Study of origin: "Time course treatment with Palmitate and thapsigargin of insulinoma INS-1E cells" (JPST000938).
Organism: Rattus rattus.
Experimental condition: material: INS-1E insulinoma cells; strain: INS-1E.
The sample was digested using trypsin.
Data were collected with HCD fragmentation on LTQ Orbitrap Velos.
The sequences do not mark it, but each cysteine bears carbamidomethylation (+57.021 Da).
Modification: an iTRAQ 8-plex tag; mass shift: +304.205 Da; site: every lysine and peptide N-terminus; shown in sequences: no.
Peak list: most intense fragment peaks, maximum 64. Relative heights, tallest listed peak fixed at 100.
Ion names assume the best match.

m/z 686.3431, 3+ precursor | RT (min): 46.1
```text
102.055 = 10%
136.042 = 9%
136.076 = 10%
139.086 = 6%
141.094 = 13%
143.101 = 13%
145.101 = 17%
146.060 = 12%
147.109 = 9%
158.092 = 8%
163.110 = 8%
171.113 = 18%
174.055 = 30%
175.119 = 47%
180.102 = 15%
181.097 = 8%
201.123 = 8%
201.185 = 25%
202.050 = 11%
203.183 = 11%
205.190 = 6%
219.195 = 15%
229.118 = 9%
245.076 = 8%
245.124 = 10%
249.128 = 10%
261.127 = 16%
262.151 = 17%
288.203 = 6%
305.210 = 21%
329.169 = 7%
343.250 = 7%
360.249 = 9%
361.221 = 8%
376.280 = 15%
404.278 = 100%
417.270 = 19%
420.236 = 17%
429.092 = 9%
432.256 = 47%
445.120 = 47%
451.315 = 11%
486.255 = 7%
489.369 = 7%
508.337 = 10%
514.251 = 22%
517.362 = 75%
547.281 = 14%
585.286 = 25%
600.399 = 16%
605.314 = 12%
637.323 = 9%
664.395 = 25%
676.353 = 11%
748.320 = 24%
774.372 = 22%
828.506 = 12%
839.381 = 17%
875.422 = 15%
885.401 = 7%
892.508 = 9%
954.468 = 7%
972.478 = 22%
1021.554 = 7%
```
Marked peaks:
102.055,imm. E
158.092,y1-NH3
175.119,y1
245.124,y2-NH3
262.151,y2
305.210,intact tag
361.221,y3
376.280,a1
404.278,b1
432.256,y4
489.369,a2
517.362,b2
547.281,y5
600.399,b3-CH4SO
664.395,b3
774.372,y8-CH4SO
828.506,b5-CH4SO
875.422,y9-CH4SO
892.508,b5
972.478,y10-CH4SO
1021.554,b6
Top hit: VLM[Oxidation]LDEPTSGM[Oxidation]DAVSR
Confidence: very high
Mods: oxidation on M3 and oxidation on M11 | Precursor mass error: -2.4 ppm | Bonds covered: 10 of 15 | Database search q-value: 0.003 | From protein: Phospholipid-transporting ATPase ABCA3 (Abca3, A0A0G2K1Q8) | Position in protein: 685-700 | Measured neutral mass: 2056.007 Da | Residues the ladder does not order: L4-D5, P7-M11